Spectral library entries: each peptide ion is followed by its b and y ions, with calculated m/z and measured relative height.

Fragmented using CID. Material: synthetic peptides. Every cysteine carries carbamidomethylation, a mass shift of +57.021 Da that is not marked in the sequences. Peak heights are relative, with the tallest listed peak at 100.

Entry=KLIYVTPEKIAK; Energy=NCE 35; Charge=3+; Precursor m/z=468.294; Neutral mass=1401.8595
637.890:100 <y11++>
685.424:69 <y6>
343.216:64 <y6++>
617.402:41 <b5>
581.348:33 <y10++>
393.740:21 <y7++>
718.450:18 <b6>
459.329:16 <y4>
359.729:15 <b6++>
524.805:13 <y9++>
628.884:13 <b11++>
518.334:10 <b4>
786.472:8 <y7>
355.270:7 <b3>
588.372:5 <y5>
147.113:3 <y1>
230.168:3 <y4++>
242.186:3 <b2>
331.234:3 <y3>
443.274:3 <y8++>
885.540:2 <y8>

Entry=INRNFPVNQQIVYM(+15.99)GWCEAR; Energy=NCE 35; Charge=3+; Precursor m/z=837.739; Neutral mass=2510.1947
778.330:100 <y6>
1088.429:95 <y8>
1187.497:80 <y9>
712.394:77 <b12++>
662.860:73 <b11++>
645.347:57 <b5>
933.935:54 <y15++>
925.365:43 <y7>
988.994:43 <b16++>
535.229:41 <y4>
606.318:41 <b10++>
867.443:39 <b14++>
544.718:32 <y8++>
793.926:22 <b13++>
1169.049:22 <b19++>
1300.581:22 <y10>
1069.009:21 <b17++>
721.309:19 <y5>
594.252:15 <y9++>
895.954:13 <b15++>
955.511:13 <b8>
1133.530:13 <b18++>
1423.781:12 <b12>
1324.712:11 <b11>
650.794:10 <y10++>
375.199:9 <y3>
542.288:9 <b9++>
742.399:9 <b6>
1083.569:9 <b9>
1211.628:8 <b10>
714.824:7 <y11++>
421.238:6 <b7++>
463.186:6 <y7++>
498.278:5 <b4>
1007.469:5 <y16++>
246.156:4 <y2>
371.703:4 <b6++>
1428.640:4 <y11>
384.235:3 <b3>
841.468:3 <b7>
1064.491:3 <y17++>
1142.541:3 <y18++>
885.409:2 <y14++>
1199.563:2 <y19++>
1586.844:2 <b13>
389.669:1 <y6++>

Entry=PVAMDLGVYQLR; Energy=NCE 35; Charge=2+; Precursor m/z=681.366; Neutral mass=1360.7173
735.415:100 <y6>
1165.603:87 <y10>
579.325:62 <y4>
963.526:57 <y8>
848.499:55 <y7>
514.233:40 <b5>
1094.566:34 <y9>
627.317:33 <b6>
783.407:27 <b8>
268.166:20 <b3>
416.262:14 <y3>
399.206:11 <b4>
583.305:9 <y10++>
946.470:9 <b9>
288.203:7 <y2>
1187.613:7 <b11>
1074.529:6 <b10>
197.128:5 <b2>
1264.672:4 <y11>
547.787:1 <y9++>
632.840:1 <y11++>
684.339:1 <b7>

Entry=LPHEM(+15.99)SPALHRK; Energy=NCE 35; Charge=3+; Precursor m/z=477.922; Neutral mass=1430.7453
440.273:100 <y3>
611.311:38 <y10++>
659.838:24 <y11++>
643.327:19 <b11++>
211.144:10 <b2>
542.782:10 <y9++>
553.357:10 <y4>

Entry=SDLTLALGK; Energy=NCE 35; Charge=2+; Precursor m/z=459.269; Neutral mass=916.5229
715.471:100 <y7>
602.387:82 <y6>
501.340:43 <y5>
203.066:31 <b2>
316.150:27 <b3>
388.255:26 <y4>
204.134:21 <y2>
358.239:21 <y7++>
417.198:17 <b4>
317.218:16 <y3>
714.403:16 <b7>
530.282:9 <b5>
601.319:8 <b6>
771.425:3 <b8>
415.753:2 <y8++>
147.113:1 <y1>
830.498:1 <y8>

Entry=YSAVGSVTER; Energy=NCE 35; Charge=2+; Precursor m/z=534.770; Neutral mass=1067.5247
648.331:100 <y6>
818.437:33 <y8>
747.400:28 <y7>
421.208:26 <b4>
304.162:24 <y2>
591.310:14 <y5>
322.140:13 <b3>
251.103:10 <b2>
405.209:10 <y3>
504.278:7 <y4>
905.469:5 <y9>
409.722:4 <y8++>
478.230:4 <b5>
664.330:3 <b7>
175.119:1 <y1>
453.238:1 <y9++>
565.262:1 <b6>

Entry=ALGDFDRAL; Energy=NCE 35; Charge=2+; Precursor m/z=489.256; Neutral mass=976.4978
793.384:100 <y7>
621.336:31 <y5>
185.128:23 <b2>
474.267:16 <y4>
357.177:15 <b4>
453.738:14 <y8++>
423.709:13 <b8++>
736.362:8 <y6>
846.410:7 <b8>
359.240:6 <y3>
504.245:5 <b5>
775.373:5 <b7>
242.150:4 <b3>
388.190:4 <b7++>
397.196:4 <y7++>
619.272:3 <b6>
203.139:2 <y2>
311.171:1 <y5++>

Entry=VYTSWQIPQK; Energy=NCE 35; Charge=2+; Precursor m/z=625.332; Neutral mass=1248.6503
372.224:100 <y3>
987.526:68 <y8>
485.308:57 <y4>
878.441:56 <b7>
799.446:26 <y6>
886.478:26 <y7>
613.367:25 <y5>
263.139:19 <b2>
765.357:19 <b6>
494.267:18 <y8++>
364.187:12 <b3>
575.798:10 <y9++>
451.219:6 <b4>
1103.552:6 <b9>
275.171:4 <y2>
443.743:4 <y7++>
637.298:4 <b5>
400.227:3 <y6++>

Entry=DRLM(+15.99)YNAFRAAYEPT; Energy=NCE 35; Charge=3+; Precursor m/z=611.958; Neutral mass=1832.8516
809.361:100 <b6>
744.856:22 <b12++>
217.118:11 <y2>
663.325:7 <b11++>
592.287:4 <b9++>
346.161:3 <y3>
509.224:1 <y4>

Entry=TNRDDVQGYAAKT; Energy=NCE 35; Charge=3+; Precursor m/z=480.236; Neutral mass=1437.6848
390.235:100 <y4>
610.320:98 <y6>
415.194:70 <b7++>
553.298:49 <y5>
660.321:47 <b12++>
525.236:44 <b9++>
443.704:35 <b8++>
351.164:30 <b6++>
602.253:28 <b5>
277.153:19 <y5++>
319.198:19 <y3>
372.199:19 <b3>
596.273:19 <b11++>
560.755:16 <b10++>
369.693:14 <y7++>
886.401:14 <b8>
1191.539:14 <b11>
248.160:12 <y2>
701.321:12 <b6>
669.326:9 <y12++>
738.378:9 <y7>
301.630:7 <b5++>
829.380:7 <b7>
305.663:5 <y6++>
1120.502:5 <b10>
419.227:2 <y8++>